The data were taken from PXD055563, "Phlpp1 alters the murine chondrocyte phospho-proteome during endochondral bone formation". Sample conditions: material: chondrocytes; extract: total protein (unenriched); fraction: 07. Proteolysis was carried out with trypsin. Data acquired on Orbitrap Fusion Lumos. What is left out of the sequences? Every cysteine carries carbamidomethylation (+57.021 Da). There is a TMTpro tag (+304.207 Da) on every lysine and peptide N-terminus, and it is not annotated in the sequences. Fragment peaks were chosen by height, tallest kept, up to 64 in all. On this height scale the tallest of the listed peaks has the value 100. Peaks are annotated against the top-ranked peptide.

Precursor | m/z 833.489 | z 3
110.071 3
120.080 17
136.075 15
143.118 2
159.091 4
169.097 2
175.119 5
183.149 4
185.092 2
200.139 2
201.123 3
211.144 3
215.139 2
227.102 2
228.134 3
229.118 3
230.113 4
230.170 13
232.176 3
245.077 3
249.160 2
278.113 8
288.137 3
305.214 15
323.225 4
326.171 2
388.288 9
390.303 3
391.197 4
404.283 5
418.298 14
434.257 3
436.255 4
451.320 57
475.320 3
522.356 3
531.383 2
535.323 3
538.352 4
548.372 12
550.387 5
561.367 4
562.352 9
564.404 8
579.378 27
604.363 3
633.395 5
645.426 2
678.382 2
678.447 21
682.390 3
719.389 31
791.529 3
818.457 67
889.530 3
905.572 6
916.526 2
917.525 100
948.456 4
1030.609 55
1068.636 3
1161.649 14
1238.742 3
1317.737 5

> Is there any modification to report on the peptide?
No reportable modification.

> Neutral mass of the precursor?
Applying (m/z − 1.00728) × 3 yields 2497.445 Da.

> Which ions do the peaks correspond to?
451.320 (y1 +K), 579.378 (y2 +Q), 678.447 (y3 +V), 791.529 (y4 +L), 905.572 (y5 +N), 1068.636 (y6 +Y), 1238.742 (y8 +GI), 418.298 (b1 +L), 475.320 (b2 +G), 604.363 (b3 +E), 719.389 (b4 +D), 818.457 (b5 +V), 917.525 (b6 +V), 1030.609 (b7 +L), 1161.649 (b8 +M), 1317.737 (b10 +VG), 561.367 (y2-H2O), 562.352 (y2-NH3), 390.303 (a1), 889.530 (a6), 200.139 (internal NL-CO), 228.134 (internal NL), 245.077 (internal ED), 278.113 (internal YN), 288.137 (internal MVG), 391.197 (internal IYN), 136.075 (immonium Y), 305.214 (intact tag)

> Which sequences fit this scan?
LGEDVVLMVGIYNLVQK
ID confidence: high

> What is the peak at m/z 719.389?
m/z 719.389 represents b4, namely the first 4 residues (LGED), charge 1+.

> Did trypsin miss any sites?
None.

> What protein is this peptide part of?
X-ray repair cross-complementing protein 6 (Xrcc6, P23475), residues 261 to 277.

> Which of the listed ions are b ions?
b1, b2, b3, b4, b5, b6, b7, b8 and b10.